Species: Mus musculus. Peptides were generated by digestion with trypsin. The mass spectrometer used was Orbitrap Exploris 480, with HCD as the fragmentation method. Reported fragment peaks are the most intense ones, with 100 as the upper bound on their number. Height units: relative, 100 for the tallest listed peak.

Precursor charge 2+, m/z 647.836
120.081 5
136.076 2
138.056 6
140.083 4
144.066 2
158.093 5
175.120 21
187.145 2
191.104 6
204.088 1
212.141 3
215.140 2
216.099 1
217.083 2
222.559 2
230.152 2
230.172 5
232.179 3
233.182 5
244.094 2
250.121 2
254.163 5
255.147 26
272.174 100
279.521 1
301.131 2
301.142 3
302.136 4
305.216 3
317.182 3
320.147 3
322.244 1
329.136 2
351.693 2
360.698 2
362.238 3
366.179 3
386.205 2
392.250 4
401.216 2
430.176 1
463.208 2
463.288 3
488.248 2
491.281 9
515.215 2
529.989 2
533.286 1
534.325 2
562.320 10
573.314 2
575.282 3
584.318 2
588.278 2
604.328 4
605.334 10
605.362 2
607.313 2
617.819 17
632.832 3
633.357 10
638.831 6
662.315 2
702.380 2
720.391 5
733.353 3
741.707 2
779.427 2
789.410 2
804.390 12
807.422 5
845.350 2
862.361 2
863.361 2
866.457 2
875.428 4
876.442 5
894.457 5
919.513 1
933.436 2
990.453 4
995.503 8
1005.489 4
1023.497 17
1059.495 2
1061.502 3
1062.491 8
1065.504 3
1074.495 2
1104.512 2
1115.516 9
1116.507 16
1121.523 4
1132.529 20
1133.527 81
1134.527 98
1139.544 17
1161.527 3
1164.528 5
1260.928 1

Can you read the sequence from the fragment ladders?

The precursor at m/z 647.836, charge 2+, has a neutral mass of 1293.657 Da.

Series: y; read from: C-terminus; start: water plus a proton (19.018):
y1 175.120: +156.102 = R
y2 272.174: +97.054 = P
y3 401.216: +129.042 = E
y4 488.248: +87.032 = S
y5 575.282: +87.034 = S
y6 662.315: +87.033 = S
y7 733.353: +71.038 = A
y8 804.390: +71.037 = A
y9 933.436: +129.046 = E
Subtracting the last y ion from MH+: 361.23 = G with the terminal +304.21

The b series goes from the N-terminus, and its starting value is a proton (1.007):
b1 362.238: +361.231 = G with the terminal +304.21
b2 491.281: +129.043 = E
b3 562.320: +71.039 = A
b4 633.357: +71.037 = A
b5 720.391: +87.034 = S
b6 807.422: +87.031 = S
b7 894.457: +87.035 = S
b8 1023.497: +129.040 = E
Beyond the last b ion, up to the whole peptide (MH+, less water): 253.16 = perhaps P + R (order unknown)

Spectrum assigned to (tmtpro)-GEAASSSEPR (calc. 1293.649 Da).

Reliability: very high
Peak identities: 175.120 (y1), 272.174 (y2), 401.216 (y3), 488.248 (y4), 575.282 (y5), 662.315 (y6), 733.353 (y7), 804.390 (y8), 933.436 (y9), 362.238 (b1), 491.281 (b2), 562.320 (b3), 633.357 (b4), 720.391 (b5), 807.422 (b6), 894.457 (b7), 1023.497 (b8), 158.093 (y1-NH3), 254.163 (y2-H2O), 255.147 (y2-NH3), 702.380 (b5-H2O), 789.410 (b6-H2O), 876.442 (b7-H2O), 1005.489 (b8-H2O), 463.288 (a2), 534.325 (a3), 605.362 (a4), 779.427 (a6), 866.457 (a7), 995.503 (a8), 638.831 (p-H2O^2+), 305.216 (whole tag)